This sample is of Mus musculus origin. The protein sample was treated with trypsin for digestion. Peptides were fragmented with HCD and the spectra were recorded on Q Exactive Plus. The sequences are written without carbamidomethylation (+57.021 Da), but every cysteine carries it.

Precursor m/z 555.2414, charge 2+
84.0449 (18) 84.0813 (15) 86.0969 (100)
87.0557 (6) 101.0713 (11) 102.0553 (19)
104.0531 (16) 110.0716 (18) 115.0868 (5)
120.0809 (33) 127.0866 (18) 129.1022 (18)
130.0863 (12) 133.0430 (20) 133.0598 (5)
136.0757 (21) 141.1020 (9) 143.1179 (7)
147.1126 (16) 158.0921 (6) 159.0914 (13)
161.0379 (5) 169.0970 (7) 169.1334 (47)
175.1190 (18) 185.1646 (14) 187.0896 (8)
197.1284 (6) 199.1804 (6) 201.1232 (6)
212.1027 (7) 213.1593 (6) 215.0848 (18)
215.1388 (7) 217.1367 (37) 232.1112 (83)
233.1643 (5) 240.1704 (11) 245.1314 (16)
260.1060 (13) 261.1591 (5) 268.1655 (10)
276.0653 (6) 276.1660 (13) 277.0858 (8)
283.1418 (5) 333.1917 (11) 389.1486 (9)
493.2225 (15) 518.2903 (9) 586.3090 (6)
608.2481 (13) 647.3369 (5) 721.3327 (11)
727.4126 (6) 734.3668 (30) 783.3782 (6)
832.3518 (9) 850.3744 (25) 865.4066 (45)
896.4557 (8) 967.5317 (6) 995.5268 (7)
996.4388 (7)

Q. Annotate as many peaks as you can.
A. 147.1126 is y1; 333.1917 is y2; 493.2225 is y3; 608.2481 is y4; 721.3327 is y5; 850.3744 is y6; 260.1060 is b2; 389.1486 is b3; 129.1022 is y1-H2O; 130.0863 is y1-NH3; 133.0430 is a1; 232.1112 is a2; 84.0449 is E-H2O immonium; 84.0813 is K-NH3 immonium; 86.0969 is L/I immonium; 102.0553 is E immonium; 159.0914 is W immonium

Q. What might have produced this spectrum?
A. CVELDCWK
Estimated confidence: secure
Probably mixed in: LMMSELETR/2 at m/z 555.27, with 175.1190 is y1; 245.1314 is b2; 276.1660 is y2; 518.2903 is y4; 647.3369 is y5; 734.3668 is y6; 865.4066 is y7